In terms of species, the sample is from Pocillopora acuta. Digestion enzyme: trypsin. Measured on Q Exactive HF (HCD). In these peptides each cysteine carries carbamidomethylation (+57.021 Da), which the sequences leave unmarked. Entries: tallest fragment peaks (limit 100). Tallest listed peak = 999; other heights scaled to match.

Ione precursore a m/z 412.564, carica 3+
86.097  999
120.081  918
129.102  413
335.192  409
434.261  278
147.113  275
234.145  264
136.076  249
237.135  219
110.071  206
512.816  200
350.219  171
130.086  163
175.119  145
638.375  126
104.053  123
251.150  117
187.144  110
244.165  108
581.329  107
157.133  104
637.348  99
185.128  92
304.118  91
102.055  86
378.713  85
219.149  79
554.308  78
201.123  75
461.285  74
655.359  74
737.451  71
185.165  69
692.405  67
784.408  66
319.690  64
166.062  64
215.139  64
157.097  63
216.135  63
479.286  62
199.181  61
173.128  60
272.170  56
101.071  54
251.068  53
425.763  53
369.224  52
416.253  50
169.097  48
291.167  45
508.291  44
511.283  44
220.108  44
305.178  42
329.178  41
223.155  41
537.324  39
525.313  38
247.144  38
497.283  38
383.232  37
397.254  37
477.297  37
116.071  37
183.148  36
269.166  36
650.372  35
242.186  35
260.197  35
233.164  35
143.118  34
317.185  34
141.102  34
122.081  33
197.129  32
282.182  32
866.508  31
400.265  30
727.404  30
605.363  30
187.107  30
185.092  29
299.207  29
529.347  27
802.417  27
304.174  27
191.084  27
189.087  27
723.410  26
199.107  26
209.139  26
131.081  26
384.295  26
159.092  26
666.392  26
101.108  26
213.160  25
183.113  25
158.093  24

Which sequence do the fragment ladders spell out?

Taking the precursor at m/z 412.564 with its charge of 3+, we get a neutral mass of 1234.670 Da.

y series read C-terminus first; origin at water plus a proton (19.018):
y1 147.113: +128.095 = K
y2 234.145: +87.032 = S
y3 335.192: +101.047 = T
y4 434.261: +99.069 = V
y5 581.329: +147.068 = F
Delta (MH+ - last y): 654.35 = a gap, left open

We read the b series from the N-terminus, starting from a proton (1.007):
b2 237.135: +236.128 = a gap that may be H + V (this step gives no order)
b3 350.219: +113.084 = L/I
b4 497.283: +147.064 = F
b5 554.308: +57.025 = G
b6 655.359: +101.051 = T
b7 802.417: +147.058 = F

Combined: [236.128]LFGTFVTSK. These steps give only the mass of each gap. Any L could be I.

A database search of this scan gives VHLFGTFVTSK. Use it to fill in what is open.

236.128: VH, 236.127 by calculation
The peptide's calculated mass is 1234.671 Da.

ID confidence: almost certain
What each peak is:
* 86.097 = immonium L/I
* 120.081 = immonium F
* 129.102 = y1-H2O+
* 335.192 = y3+
* 434.261 = y4+
* 147.113 = y1+
* 234.145 = y2+
* 237.135 = b2+
* 110.071 = immonium H
* 350.219 = b3+
* 130.086 = y1-NH3+
* 251.150 = int(HL)
* 581.329 = y5+
* 637.348 = b6-H2O+
* 219.149 = int(FV-CO)
* 554.308 = b5+
* 201.123 = int(VT)
* 655.359 = b6+
* 784.408 = b7-H2O+
* 216.135 = y2-H2O+
* 173.128 = int(VT-CO)
* 416.253 = y4-H2O+
* 291.167 = y5++
* 223.155 = int(HL-CO)
* 247.144 = int(FV)
* 497.283 = b4+
* 317.185 = y3-H2O+
* 802.417 = b7+
* 189.087 = int(TS)
* 209.139 = a2+
* 159.092 = y3-H2O++
* 101.108 = immonium K
* 183.113 = int(VT-H2O)